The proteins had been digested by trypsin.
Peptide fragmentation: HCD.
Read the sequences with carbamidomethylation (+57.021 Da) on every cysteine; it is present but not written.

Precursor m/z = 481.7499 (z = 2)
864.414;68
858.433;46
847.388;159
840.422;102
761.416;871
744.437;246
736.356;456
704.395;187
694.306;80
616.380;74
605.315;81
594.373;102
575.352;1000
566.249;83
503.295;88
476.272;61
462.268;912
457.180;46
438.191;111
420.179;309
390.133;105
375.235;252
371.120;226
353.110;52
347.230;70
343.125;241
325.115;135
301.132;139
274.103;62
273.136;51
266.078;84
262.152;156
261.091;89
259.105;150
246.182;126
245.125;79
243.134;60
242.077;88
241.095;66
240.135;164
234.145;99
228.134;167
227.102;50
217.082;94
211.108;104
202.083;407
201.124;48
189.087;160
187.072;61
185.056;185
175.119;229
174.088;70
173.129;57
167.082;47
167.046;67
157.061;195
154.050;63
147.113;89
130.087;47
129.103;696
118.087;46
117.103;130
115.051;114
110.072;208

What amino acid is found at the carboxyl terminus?
Residue: arginine (R).

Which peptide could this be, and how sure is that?
SNGELSLSR, 0.99

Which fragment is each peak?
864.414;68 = ?
858.433;46 = y8-NH3
847.388;159 = ?
840.422;102 = ?
761.416;871 = y7
744.437;246 = ?
736.356;456 = ?
704.395;187 = y6
694.306;80 = ?
616.380;74 = ?
605.315;81 = ?
594.373;102 = ?
575.352;1000 = y5
566.249;83 = ?
503.295;88 = ?
476.272;61 = ?
462.268;912 = y4
457.180;46 = ?
438.191;111 = ?
420.179;309 = ?
390.133;105 = ?
375.235;252 = y3
371.120;226 = b4-NH3
353.110;52 = ?
347.230;70 = ?
343.125;241 = ?
325.115;135 = ?
301.132;139 = ?
274.103;62 = ?
273.136;51 = ?
266.078;84 = ?
262.152;156 = y2
261.091;89 = ?
259.105;150 = b3
246.182;126 = ?
245.125;79 = y2-NH3
243.134;60 = EL internal
242.077;88 = b3-NH3
241.095;66 = b3-H2O
240.135;164 = ?
234.145;99 = ?
228.134;167 = ?
227.102;50 = ?
217.082;94 = ?
211.108;104 = ?
202.083;407 = b2
201.124;48 = LS internal
189.087;160 = ?
187.072;61 = GE internal
185.056;185 = b2-NH3
175.119;229 = y1
174.088;70 = a2
173.129;57 = LS-CO internal
167.082;47 = ?
167.046;67 = ?
157.061;195 = ?
154.050;63 = ?
147.113;89 = ?
130.087;47 = ?
129.103;696 = ?
118.087;46 = ?
117.103;130 = ?
115.051;114 = ?
110.072;208 = ?
Looks chimeric with: SEGAIQSLR (2+, m/z 480.76): 217.082 [b2]; 274.103 [b3]; 503.295 [y4]; 616.380 [y5]; 744.437 [y7]